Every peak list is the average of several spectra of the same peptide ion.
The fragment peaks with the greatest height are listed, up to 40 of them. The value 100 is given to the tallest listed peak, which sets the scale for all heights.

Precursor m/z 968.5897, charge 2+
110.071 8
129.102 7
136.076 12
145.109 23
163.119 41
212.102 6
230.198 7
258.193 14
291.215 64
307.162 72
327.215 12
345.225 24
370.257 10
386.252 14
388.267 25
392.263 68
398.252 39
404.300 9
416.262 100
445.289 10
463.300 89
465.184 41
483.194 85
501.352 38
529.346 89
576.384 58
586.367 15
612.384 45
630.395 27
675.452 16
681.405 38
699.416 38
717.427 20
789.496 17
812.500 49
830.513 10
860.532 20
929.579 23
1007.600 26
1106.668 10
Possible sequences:
1. [iTRAQ4plex]-LSAITSLVFANVIATK[iTRAQ4plex] (confidence 99%)
Share of listed intensity explained: 73%
Backbone bonds with an ion: 15 of 15
Residues whose order the peaks leave open: none
Fragment assignments: [(291.215, "y1"), (392.263, "y2"), (463.300, "y3"), (576.384, "y4"), (675.452, "y5"), (789.496, "y6"), (860.532, "y7"), (1007.600, "y8"), (1106.668, "y9"), (258.193, "b1"), (345.225, "b2"), (416.262, "b3"), (529.346, "b4"), (630.395, "b5"), (717.427, "b6"), (830.513, "b7"), (929.579, "b8"), (445.289, "y3-H2O"), (327.215, "b2-H2O"), (398.252, "b3-H2O"), (612.384, "b5-H2O"), (699.416, "b6-H2O"), (812.500, "b7-H2O"), (230.198, "a1"), (388.267, "a3"), (501.352, "a4"), (145.109, "intact tag")]

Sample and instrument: Organism: Plasmodium falciparum. The fragments were produced by HCD.